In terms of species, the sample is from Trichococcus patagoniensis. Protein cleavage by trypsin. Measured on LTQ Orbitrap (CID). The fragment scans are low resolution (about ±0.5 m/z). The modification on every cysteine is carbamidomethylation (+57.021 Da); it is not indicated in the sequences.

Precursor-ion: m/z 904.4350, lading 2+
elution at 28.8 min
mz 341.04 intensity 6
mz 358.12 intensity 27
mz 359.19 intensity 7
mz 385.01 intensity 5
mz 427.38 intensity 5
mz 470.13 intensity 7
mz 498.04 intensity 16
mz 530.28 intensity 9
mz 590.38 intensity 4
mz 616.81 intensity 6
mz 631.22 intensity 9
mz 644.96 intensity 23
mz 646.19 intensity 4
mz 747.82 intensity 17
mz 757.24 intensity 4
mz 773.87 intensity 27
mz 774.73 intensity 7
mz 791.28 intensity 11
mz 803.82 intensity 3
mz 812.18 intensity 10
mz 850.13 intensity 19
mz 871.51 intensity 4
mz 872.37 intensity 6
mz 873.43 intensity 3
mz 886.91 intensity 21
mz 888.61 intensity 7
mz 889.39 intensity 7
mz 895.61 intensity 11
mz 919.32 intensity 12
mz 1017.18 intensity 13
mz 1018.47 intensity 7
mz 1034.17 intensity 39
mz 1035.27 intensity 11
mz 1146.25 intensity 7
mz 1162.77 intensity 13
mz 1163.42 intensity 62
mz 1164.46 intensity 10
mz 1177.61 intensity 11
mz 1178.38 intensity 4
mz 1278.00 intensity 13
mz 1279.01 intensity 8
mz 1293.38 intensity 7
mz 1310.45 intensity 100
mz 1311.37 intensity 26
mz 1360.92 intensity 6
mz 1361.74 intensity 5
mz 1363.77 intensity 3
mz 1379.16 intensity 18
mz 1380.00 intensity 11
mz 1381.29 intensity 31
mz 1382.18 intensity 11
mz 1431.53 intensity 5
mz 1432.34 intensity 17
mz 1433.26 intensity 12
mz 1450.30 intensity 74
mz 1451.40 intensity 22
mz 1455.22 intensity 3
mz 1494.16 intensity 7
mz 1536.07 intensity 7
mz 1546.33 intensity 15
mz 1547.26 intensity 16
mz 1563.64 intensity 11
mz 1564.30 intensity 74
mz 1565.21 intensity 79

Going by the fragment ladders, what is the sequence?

The neutral mass of the precursor (m/z 904.4350, 2+) is 1806.855 Da.

y-ion series, C-terminus onward, starting at 19.018 (water plus a proton):
y 358.12: +339.10 = an open gap
y 530.28: +172.16 = possibly A + T, or D + G
y 631.22: +100.94 = T
y 791.28: +160.06 = C(+57.02)
y 919.32: +128.04 = K/Q
y 1034.17: +114.85 = D
y 1163.42: +129.25 = E
y 1310.45: +147.03 = F
y 1381.29: +70.84 = A
Intact peptide (MH+) less the final y ion: 426.57 = an open gap

b series read N-terminus first; origin at a proton (1.007):
b 498.04: +497.03 = an open gap
b 644.96: +146.92 = F
b 889.39: +244.43 = possibly D + E, or F + P, or L/I + M, or M(+15.99) + P
b 1017.18: +127.79 = K/Q
b 1379.16: +361.98 = an open gap
b 1450.30: +71.14 = A
b 1564.30: +114.00 = N
Delta mass, final b ion to full peptide (MH+ minus water): 225.55 = possibly K/Q + P

Given the precursor mass, the b ion at 1379.16 and the y ion at 530.28 break bonds that are 100.57 apart: T

Reading, N- to C-terminus: <gap 426.57>AFED(K/Q)CTTAN<gap 225.55> (unresolved stretches are given as masses).

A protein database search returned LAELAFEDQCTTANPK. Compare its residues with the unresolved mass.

LAEL accounts for the 426.57 gap (calc. 426.248).
PK accounts for the 225.55 gap (calc. 225.148).
Calculated mass 1806.846 Da; observed 1806.855 Da.

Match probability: 0.99
Annotation: 358.12 y3 +NPK | 530.28 y5 +TA | 631.22 y6 +T | 791.28 y7 +C | 919.32 y8 +Q | 1034.17 y9 +D | 1163.42 y10 +E | 1310.45 y11 +F | 1381.29 y12 +A | 747.82 y13++ +L | 812.18 y14++ +E | 498.04 b5 | 644.96 b6 +F | 889.39 b8 +ED | 1017.18 b9 +Q | 1379.16 b12 +CTT | 1450.30 b13 +A | 1564.30 b14 +N | 341.04 y3-NH3 | 1146.25 y10-NH3 | 1293.38 y11-NH3 | 1432.34 b13-H2O | 1546.33 b14-H2O | 1547.26 b14-NH3 | 470.13 a5 | 359.19 y3 isotope | 1035.27 y9 isotope | 1164.46 y10 isotope | 1311.37 y11 isotope | 1380.00 b12 isotope | 1382.18 y12 isotope | 1433.26 b13-H2O isotope | 1451.40 b13 isotope | 1565.21 b14 isotope